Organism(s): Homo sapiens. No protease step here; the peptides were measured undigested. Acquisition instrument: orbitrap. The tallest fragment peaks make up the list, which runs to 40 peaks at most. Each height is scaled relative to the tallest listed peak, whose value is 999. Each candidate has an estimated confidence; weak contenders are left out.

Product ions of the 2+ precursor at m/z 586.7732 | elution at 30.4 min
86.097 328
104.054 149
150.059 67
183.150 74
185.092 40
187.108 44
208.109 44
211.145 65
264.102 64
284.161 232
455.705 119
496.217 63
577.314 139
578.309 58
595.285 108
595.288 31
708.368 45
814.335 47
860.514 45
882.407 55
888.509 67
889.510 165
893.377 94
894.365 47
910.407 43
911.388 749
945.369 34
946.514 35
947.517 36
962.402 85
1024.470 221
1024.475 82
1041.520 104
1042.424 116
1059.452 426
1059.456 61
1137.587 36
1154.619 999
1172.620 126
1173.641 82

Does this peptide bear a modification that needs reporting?
No, none to report.

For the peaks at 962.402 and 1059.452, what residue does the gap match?
Measured gap 97.050 versus residue mass 97.053: a match to proline (P).

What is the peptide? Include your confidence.
IPSSSHVSNNM (prob. 99%)

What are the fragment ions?
y1 +M 150.059, y2 +N 264.102, y9 962.402, y10 +P 1059.452, b2 +IP 211.145, b7 708.368, y9-NH3 945.369, y10-NH3 1042.424, a2 183.150, PSSSH internal 496.217, PSSSHV internal 595.285, imm(L/I) 86.097, imm(M) 104.054

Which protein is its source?
Protein SCAF11 (SCAF11, Q99590), residues 1304 to 1314.

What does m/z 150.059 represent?
At m/z 150.059 the ion is y1, which denotes the last residue (M), charge 1+.

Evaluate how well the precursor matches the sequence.
The theoretical m/z is 586.7719, which gives an error of +2.3 ppm.

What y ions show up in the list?
y1, y2, y9 and y10.